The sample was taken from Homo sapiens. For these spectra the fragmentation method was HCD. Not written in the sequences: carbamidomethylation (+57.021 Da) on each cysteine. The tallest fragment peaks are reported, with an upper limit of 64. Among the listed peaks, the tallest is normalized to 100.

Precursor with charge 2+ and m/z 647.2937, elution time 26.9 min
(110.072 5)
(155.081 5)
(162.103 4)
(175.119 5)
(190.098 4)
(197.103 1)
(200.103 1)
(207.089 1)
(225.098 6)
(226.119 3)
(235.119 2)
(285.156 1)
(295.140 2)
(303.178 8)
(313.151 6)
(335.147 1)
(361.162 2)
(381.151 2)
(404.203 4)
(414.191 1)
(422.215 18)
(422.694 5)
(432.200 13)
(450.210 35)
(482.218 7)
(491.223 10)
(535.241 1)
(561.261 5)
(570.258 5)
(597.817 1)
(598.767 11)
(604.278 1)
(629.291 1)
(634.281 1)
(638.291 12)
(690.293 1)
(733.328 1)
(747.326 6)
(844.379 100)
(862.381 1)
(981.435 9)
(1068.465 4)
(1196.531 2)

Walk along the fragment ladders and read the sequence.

The precursor ion (m/z 647.2937, charge 2+) has a neutral mass of 1292.573 Da.

For the y series, read from the C-terminus and start from water plus a proton (19.018):
y1 175.119: +156.101 = R
y? 303.178: +128.059 = a gap that may be Q, or A + G (this step gives no order)
y? 561.261: +258.083 = a mass that would fit E + E
y? 747.326: +186.065 = a gap that may be W, or A + D, or E + G (this step gives no order)
y? 844.379: +97.053 = P
y? 981.435: +137.056 = H
y? 1068.465: +87.030 = S
y? 1196.531: +128.066 = a gap that may be Q, or A + G (this step gives no order)
How far from the last y ion to MH+? 97.05 = P

From the N-terminus, the b series, with one proton (1.007) as its origin:
b2 155.081: +154.074 = a gap that may be G + P (this step gives no order)
b3 226.119: +71.038 = A
b4 313.151: +87.032 = S
b5 450.210: +137.059 = H
b7 604.278: +154.068 = a gap that may be G + P (this step gives no order)
b8 733.328: +129.050 = E

b 155.081 plus y 1196.531 differs from the neutral mass plus two protons by 57.02 = G
b 604.278 plus y 747.326 differs from the neutral mass plus two protons by 57.02 = G

So far the sequence reads PGASHPGE<gap 258.083><gap 128.059>R, with masses in place of the unread parts.

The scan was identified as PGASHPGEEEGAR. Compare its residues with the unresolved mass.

258.083 = EE (calculated 258.085)
128.059 = GA (calculated 128.059)
Peptide mass: 1292.575 Da (calculated).

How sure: 0.99
Marked peaks:
ion	m/z
immonium H	110.072
b2	155.081
y1	175.119
int SH-CO	197.103
int SH-H2O	207.089
int SH	225.098
b3	226.119
int HP	235.119
a4	285.156
b4-H2O	295.140
y3	303.178
b4	313.151
a5	422.215
y8++	422.694
b5-H2O	432.200
b5	450.210
y9-H2O++	482.218
y9++	491.223
y5	561.261
y11++	570.258
y12++	598.767
b7	604.278
p-H2O++	638.291
b8	733.328
y7	747.326
y8	844.379
y9	981.435
y10	1068.465
y12	1196.531